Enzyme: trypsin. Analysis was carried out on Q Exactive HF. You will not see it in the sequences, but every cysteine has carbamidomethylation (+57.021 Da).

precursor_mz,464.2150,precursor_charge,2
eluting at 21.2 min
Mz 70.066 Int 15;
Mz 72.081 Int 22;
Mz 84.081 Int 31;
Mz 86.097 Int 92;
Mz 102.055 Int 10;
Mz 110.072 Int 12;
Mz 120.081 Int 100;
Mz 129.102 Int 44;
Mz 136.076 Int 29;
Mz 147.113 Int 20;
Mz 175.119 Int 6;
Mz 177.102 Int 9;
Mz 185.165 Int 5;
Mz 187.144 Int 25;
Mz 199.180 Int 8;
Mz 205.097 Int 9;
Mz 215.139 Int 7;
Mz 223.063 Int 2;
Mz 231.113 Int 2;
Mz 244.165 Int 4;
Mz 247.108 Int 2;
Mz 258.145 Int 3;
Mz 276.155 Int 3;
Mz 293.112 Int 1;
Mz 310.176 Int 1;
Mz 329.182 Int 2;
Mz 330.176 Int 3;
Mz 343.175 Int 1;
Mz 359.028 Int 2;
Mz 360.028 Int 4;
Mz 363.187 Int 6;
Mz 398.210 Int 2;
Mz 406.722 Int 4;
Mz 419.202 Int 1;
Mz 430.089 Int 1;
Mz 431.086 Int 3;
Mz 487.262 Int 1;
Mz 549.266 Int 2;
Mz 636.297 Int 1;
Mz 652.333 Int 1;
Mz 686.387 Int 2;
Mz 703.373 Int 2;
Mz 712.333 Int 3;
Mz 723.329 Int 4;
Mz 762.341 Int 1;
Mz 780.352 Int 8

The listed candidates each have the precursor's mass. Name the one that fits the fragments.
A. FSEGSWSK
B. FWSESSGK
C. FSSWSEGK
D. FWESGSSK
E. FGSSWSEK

E, peptide FGSSWSEK. b and y ion matches: 2 for A, 2 for B, 2 for C, 2 for D and 8 for E.

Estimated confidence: confident
What each peak is:
ion	m/z
K-NH3 immonium	84.08
E immonium	102.06
F immonium	120.08
y1-H2O	129.10
y1	147.11
a2	177.10
b2	205.10
y2-H2O	258.15
y2	276.16
y3	363.19
y4	549.27
y5	636.30
y6	723.33
y7-H2O	762.34
y7	780.35